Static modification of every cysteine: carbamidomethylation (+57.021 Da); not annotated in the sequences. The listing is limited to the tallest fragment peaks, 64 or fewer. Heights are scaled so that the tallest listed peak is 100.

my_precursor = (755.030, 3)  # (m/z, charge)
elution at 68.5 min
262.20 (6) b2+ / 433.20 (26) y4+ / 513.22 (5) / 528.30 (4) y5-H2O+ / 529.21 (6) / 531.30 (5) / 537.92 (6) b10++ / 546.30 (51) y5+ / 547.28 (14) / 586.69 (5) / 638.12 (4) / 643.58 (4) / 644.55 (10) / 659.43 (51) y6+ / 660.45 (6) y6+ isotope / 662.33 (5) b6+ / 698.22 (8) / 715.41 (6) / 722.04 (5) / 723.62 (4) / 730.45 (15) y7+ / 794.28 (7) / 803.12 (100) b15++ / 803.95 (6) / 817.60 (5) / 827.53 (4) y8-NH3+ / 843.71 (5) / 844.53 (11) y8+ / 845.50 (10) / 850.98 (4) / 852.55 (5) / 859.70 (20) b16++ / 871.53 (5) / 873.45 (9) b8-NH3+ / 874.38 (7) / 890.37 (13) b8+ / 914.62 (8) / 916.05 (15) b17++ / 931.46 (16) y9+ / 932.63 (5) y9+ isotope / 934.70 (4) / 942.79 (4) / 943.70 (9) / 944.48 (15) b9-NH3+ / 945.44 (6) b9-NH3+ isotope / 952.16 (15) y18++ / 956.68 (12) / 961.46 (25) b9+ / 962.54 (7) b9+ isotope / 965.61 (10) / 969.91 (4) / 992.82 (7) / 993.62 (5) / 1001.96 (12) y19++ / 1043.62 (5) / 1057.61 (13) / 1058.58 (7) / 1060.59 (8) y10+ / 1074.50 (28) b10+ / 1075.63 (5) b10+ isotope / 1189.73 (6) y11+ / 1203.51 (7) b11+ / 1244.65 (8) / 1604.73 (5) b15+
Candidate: FNVGT[Formyl]DDIAIEESNAIINDGK
Conf.: fair
Other candidates: [Formyl]-FNVGTDDIAIEESNAIINDGK - speculative
Positional isomers that this scan does not fully resolve.

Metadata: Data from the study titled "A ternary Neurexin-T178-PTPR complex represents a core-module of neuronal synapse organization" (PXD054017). The study covers Mus musculus and Rattus norvegicus. Experimental condition: material: brain membrane fraction; treatment: affinity purification with anti-NRX1-3; method: Orbitrap Elite, CID top10. For digestion, trypsin was used. Tandem mass spectra were obtained by CID. Fragments were measured at unit resolution, so match them within 0.5 m/z.